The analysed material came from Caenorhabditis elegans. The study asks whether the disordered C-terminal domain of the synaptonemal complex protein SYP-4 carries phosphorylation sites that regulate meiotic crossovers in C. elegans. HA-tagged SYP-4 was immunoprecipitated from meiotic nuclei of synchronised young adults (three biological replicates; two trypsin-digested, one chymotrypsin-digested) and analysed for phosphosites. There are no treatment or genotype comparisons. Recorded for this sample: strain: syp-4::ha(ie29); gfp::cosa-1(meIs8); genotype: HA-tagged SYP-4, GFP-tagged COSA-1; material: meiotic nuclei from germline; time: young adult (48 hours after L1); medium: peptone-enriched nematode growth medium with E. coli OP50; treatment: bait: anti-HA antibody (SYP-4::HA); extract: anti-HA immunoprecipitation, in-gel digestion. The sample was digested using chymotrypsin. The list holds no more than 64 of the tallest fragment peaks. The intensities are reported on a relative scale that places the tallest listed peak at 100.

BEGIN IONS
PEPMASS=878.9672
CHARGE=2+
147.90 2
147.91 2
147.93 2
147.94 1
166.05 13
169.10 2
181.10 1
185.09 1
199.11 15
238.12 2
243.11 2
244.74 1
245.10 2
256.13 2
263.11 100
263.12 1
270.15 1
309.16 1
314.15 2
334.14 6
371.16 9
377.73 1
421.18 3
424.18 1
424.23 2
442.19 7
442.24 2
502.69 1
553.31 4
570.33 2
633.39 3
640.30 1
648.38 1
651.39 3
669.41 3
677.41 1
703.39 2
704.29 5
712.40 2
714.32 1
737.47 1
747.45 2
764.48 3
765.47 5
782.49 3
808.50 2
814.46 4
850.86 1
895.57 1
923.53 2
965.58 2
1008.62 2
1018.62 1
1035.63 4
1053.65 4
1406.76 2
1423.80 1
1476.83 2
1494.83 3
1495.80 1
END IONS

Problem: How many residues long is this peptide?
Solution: It contains 18 residues.

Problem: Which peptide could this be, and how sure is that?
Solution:
1. QGGAKKVIISAPSADAPM[Oxidation]: 0.99

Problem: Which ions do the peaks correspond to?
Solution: y1+ (166.05) | internal AP (169.10) | internal PS (185.09) | y2-CH4SO+ (199.11) | internal SAP-H2O (238.12) | b3+ (243.11) | y2-H2O+ (245.10) | internal SAP (256.13) | y2+ (263.11) | y3-CH4SO+ (270.15) | b4+ (314.15) | y3+ (334.14) | internal PSAD (371.16) | b5-H2O+ (424.23) | internal PSADA (442.19) | b5+ (442.24) | b6-NH3+ (553.31) | b6+ (570.33) | y7-CH4SO+ (640.30) | b7-H2O+ (651.39) | b7+ (669.41) | b15-H2O++ (703.39) | y7+ (704.29) | b15++ (712.40) | b8-H2O+ (764.48) | b8-NH3+ (765.47) | b8+ (782.49) | b9+ (895.57) | b10-NH3+ (965.58) | b11-H2O+ (1035.63) | b11+ (1053.65) | b15-NH3+ (1406.76) | b15+ (1423.80) | b16-H2O+ (1476.83) | b16+ (1494.83)

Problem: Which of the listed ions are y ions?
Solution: y1, y2, y3 and y7.